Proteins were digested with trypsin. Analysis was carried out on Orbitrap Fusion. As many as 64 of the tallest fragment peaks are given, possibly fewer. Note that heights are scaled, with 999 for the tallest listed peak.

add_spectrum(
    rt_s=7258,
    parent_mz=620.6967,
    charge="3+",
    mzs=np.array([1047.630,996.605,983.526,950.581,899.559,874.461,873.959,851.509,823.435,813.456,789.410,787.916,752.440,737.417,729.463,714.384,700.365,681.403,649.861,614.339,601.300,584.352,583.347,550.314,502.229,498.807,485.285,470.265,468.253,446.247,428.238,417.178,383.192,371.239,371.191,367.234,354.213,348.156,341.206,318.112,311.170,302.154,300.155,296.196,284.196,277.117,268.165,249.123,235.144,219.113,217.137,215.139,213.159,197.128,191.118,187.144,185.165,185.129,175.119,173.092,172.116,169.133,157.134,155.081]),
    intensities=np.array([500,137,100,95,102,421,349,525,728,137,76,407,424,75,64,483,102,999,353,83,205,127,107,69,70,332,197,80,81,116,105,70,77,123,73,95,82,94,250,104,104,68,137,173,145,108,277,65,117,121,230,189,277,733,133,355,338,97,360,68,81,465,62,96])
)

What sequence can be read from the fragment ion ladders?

The precursor ion at m/z 620.6967 carries charge 3+, so its neutral mass is 1859.068 Da.

y ladder from the C-terminus, baseline water + proton = 19.018:
y1 175.119: +156.101 = R
y3 371.239: +196.120 = perhaps P + V (order unknown)
y4 485.285: +114.046 = N
y5 584.352: +99.067 = V
y6 681.403: +97.051 = P
y7 752.440: +71.037 = A
y8 851.509: +99.069 = V
y9 950.581: +99.072 = V
y10 1047.630: +97.049 = P
How far from the last y ion to MH+? 812.45 = a gap, left open

Reading from the N-terminal end, the b series starts at a proton (1.007):
b2 213.159: +212.152 = perhaps L/I + V (order unknown)
b3 284.196: +71.037 = A
b? 583.347: +299.151 = perhaps L/I + W (order unknown)
b? 714.384: +131.037 = M
b? 813.456: +99.072 = V

Result: <gap 212.152>A<gap 299.151>MVPVVAPVN<gap 196.120>R, incomplete where a mass is shown.

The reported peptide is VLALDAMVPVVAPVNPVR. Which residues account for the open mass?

212.152 = VL (calculated 212.152)
299.151 = LDA (calculated 299.148)
196.120 = PV (calculated 196.121)
Calculated mass 1859.070 Da; observed 1859.068 Da.

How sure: 0.99
Ions assigned: 175.119 -> y1 +R, 371.239 -> y3 +PV, 485.285 -> y4 +N, 584.352 -> y5 +V, 681.403 -> y6 +P, 341.206 -> y6^2+, 752.440 -> y7 +A, 851.509 -> y8 +V, 950.581 -> y9 +V, 1047.630 -> y10 +P, 213.159 -> b2 +VL, 284.196 -> b3 +A, 583.347 -> b6 +LDA, 714.384 -> b7 +M, 813.456 -> b8 +V, 354.213 -> y3-NH3, 468.253 -> y4-NH3, 185.165 -> a2, 268.165 -> internal-VAP, 296.196 -> internal-VPV, 300.155 -> internal-ALD, 302.154 -> internal-AMV, 311.170 -> internal-PVN, 318.112 -> internal-DAM, 367.234 -> internal-PVVA, 371.191 -> internal-ALDA, 417.178 -> internal-DAMV